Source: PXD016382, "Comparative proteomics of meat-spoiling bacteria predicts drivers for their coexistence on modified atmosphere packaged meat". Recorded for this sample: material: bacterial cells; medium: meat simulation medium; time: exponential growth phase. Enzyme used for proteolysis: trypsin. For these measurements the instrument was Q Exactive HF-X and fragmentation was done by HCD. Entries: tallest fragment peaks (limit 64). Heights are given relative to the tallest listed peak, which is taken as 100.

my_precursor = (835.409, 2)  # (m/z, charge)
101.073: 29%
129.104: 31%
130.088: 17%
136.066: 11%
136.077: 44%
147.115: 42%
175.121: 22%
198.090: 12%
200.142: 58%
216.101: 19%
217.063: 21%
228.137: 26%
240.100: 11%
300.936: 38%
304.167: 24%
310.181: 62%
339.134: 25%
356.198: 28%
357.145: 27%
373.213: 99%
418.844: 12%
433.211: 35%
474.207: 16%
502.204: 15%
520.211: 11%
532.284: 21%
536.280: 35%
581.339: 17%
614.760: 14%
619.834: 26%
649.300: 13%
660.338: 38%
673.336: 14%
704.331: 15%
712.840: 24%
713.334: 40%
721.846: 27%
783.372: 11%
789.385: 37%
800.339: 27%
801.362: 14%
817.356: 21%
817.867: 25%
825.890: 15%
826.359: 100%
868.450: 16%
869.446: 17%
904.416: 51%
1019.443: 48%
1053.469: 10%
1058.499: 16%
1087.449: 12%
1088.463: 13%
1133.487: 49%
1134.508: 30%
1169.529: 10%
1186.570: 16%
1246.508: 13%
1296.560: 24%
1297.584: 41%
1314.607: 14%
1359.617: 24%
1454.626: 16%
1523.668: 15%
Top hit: NLQQQEQQHYPEK
How sure: 0.99
Close rivals: none
Mods: none | Formula: C71H108N22O25 | Monoisotopic mass: 1668.7856 Da | Intensity explained: 40% | Bond coverage: 8 of 12 | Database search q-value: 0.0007 | Observed mass: 1668.803 Da | Stretches of unproven order: N1-L2, E6-Q8, P11-E12
Fragment matches:
147.115	y1
373.213	y3
536.280	y4
673.336	y5
1058.499	y8
1186.570	y9
1314.607	y10
721.846	y11++
228.137	b2
356.198	b3
1134.508	b9
1297.584	b10
649.300	b10++
1523.668	b12
129.104	y1-H2O
130.088	y1-NH3
783.372	y6-H2O
1169.529	y9-NH3
712.840	y11-H2O++
713.334	y11-NH3++
200.142	a2
101.073	immonium Q
136.077	immonium Y
Further peaks fit a co-eluting peptide: GRGNNGEDGTEGTIYK/2 at m/z 834.40, with y2 310.181, y5 581.339, b8 800.339, y8 868.450, b11 1087.449